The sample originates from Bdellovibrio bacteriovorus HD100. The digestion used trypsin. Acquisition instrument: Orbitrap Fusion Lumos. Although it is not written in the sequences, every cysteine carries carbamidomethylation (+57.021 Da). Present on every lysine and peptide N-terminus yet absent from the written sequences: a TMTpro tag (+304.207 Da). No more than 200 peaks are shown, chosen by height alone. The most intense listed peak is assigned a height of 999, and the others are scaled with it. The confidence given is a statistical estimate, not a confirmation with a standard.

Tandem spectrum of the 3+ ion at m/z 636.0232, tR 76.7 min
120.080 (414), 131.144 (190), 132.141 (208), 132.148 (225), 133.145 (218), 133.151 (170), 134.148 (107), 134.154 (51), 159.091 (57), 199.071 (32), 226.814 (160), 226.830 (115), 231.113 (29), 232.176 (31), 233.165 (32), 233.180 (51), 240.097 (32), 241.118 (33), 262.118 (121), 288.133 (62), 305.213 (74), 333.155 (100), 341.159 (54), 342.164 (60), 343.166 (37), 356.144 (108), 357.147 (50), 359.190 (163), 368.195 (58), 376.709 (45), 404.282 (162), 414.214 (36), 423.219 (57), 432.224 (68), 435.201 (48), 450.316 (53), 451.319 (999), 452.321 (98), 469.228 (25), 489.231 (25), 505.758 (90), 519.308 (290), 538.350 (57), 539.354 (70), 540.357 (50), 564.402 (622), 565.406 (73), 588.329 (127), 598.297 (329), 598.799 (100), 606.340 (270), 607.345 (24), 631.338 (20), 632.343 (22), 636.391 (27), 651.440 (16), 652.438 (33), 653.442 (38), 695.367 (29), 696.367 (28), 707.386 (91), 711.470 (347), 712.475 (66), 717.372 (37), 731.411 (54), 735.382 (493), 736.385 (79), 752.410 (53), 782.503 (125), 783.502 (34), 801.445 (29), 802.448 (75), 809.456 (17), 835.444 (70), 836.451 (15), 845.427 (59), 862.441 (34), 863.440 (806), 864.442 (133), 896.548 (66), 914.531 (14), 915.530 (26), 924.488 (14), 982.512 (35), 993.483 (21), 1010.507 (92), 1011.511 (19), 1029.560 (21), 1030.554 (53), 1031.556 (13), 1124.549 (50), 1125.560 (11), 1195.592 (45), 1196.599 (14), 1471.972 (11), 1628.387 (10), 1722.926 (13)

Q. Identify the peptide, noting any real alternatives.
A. VDSEQFNAFIK
Match confidence: high
Competing matches: none in contention

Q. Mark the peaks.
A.
- 120.080: immonium F
- 131.144: reporter ion
- 132.141: reporter ion
- 132.148: reporter ion
- 133.145: reporter ion
- 133.151: reporter ion
- 134.148: reporter ion
- 134.154: reporter ion
- 262.118: int FN
- 305.213: intact tag
- 333.155: int FNA
- 404.282: b1
- 451.319: y1
- 452.321: y1 M+1
- 519.308: b2
- 564.402: y2
- 565.406: y2 M+1
- 588.329: b3-18
- 606.340: b3
- 607.345: b3 M+1
- 707.386: a4
- 711.470: y3
- 712.475: y3 M+1
- 717.372: b4-18
- 735.382: b4
- 736.385: b4 M+1
- 782.503: y4
- 783.502: y4 M+1
- 835.444: a5
- 836.451: a5 M+1
- 845.427: b5-18
- 863.440: b5
- 864.442: b5 M+1
- 896.548: y5
- 982.512: a6
- 993.483: b6-17
- 1010.507: b6
- 1011.511: b6 M+1
- 1124.549: b7
- 1125.560: b7 M+1
- 1195.592: b8
- 1196.599: b8 M+1